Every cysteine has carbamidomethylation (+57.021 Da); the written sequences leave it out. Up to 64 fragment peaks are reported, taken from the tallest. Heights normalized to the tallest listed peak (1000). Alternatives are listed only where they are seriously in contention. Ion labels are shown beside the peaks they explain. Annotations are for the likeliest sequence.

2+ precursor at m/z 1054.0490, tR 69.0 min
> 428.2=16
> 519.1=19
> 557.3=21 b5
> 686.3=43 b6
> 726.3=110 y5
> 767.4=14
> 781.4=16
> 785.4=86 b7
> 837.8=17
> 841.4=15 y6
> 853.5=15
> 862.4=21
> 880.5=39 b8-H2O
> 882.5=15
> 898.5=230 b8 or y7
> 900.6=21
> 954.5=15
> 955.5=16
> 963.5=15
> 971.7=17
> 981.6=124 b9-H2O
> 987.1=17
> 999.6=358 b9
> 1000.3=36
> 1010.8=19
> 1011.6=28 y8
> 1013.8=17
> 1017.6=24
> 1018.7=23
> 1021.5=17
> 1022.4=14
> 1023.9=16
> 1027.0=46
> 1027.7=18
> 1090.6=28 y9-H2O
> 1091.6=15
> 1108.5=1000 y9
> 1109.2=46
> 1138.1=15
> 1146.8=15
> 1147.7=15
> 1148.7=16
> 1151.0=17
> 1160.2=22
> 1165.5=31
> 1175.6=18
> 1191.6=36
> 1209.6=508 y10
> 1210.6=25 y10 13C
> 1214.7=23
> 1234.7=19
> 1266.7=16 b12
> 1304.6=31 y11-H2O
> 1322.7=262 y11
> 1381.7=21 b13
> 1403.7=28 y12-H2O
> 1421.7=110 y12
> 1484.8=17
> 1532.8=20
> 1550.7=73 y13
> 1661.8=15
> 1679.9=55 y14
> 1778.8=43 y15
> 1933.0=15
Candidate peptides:
* TKVVEEVLTPLGDCFMLR, 0.99
Bond coverage: 10 of 17
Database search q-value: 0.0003
Order taken from the database: T1-V3, L11-G12, C14-R18

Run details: The study covers Mus musculus and Rattus norvegicus. The sample: material: brain membrane fraction; genotype: NRX3 knockout; treatment: affinity purification with anti-NRX3; method: Orbitrap Elite, CID top10. Cleaved with trypsin. The spectra were recorded with CID fragmentation. Fragments were measured at unit resolution, so match them within 0.5 m/z.